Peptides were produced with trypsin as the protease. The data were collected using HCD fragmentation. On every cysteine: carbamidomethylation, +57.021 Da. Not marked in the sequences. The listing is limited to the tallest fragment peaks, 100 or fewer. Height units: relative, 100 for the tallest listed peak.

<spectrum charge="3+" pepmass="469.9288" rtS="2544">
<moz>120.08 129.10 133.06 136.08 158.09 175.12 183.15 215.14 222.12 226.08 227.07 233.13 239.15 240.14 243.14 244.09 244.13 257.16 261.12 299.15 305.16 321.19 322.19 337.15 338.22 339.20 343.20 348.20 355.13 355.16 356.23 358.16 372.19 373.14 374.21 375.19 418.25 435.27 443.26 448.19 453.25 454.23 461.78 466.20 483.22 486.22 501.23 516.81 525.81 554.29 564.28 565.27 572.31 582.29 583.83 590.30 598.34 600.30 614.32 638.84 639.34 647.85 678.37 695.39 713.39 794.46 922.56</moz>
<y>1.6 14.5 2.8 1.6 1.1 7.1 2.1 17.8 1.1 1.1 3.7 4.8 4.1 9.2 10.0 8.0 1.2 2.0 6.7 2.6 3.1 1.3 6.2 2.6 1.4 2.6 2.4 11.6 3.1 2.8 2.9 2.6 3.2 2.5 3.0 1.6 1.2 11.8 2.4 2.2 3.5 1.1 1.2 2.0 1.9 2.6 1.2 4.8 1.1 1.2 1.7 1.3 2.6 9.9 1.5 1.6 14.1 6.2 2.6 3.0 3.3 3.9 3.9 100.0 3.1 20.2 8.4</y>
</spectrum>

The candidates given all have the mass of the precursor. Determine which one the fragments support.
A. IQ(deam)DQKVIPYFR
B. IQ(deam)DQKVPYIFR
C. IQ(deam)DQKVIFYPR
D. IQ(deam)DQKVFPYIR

Final answer: B, IQ(deam)DQKVPYIFR. Tally of matched b and y ions: 14 for A, 16 for B, 13 for C and 13 for D.

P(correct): 99%
What each peak is: [(695.39, "y5+"), (794.46, "y6+"), (215.14, "a2+"), (598.34, "y4+"), (435.27, "y3+"), (348.20, "y5++"), (243.14, "b2+"), (922.56, "y7+"), (244.09, "int. DQ"), (175.12, "y1+"), (261.12, "int. PY"), (322.19, "y2+"), (233.13, "int. PY-CO"), (678.37, "y5-NH3+"), (647.85, "y10++"), (639.34, "y10-H2O++ 13C"), (372.19, "int. DQK"), (713.39, "b6+"), (305.16, "y2-NH3+"), (374.21, "int. PYI"), (638.84, "y10-H2O++"), (356.23, "int. QKV"), (614.32, "b5+"), (299.15, "b5-NH3++"), (486.22, "b4+"), (358.16, "b3+"), (373.14, "int. Q(deam)DQ"), (257.16, "int. QK"), (120.08, "F immonium"), (136.08, "Y immonium"), (501.23, "int. Q(deam)DQK"), (418.25, "y3-NH3+"), (461.78, "y7++"), (525.81, "y8++"), (158.09, "y1-NH3+")]